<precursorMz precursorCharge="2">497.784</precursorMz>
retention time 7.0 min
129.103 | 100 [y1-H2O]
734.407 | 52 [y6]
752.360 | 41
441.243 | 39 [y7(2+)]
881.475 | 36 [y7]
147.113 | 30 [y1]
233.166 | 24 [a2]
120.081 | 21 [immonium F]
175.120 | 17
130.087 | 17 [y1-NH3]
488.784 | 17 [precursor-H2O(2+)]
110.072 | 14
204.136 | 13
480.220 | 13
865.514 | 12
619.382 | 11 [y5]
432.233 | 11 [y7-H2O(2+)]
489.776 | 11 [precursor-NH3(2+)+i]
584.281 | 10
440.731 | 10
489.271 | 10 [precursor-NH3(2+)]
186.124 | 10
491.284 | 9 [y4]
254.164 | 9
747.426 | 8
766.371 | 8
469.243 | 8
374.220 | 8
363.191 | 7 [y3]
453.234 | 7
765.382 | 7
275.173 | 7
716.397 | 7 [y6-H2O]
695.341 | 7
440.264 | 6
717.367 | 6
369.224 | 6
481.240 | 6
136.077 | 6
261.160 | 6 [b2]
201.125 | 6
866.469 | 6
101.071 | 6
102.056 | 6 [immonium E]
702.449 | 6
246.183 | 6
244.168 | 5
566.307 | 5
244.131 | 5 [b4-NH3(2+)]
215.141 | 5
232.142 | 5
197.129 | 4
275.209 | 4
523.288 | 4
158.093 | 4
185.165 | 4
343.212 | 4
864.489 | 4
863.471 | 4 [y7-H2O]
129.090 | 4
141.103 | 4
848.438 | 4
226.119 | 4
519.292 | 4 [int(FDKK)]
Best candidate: IFDKKSEK - 0.99
Mods: none; Formula: C45H75N11O14; Intensity explained: 56%; Taxon: Methanococcus maripaludis

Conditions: Organisms in this study: Nitratidesulfovibrio vulgaris str. Hildenborough and Methanococcus maripaludis S2. Sample conditions: material: whole cells; medium: CCMA medium, anaerobic, 37 °C; time: stationary phase. The peptides result from digestion with trypsin. Fragmentation: HCD; instrument: Orbitrap Exploris 480.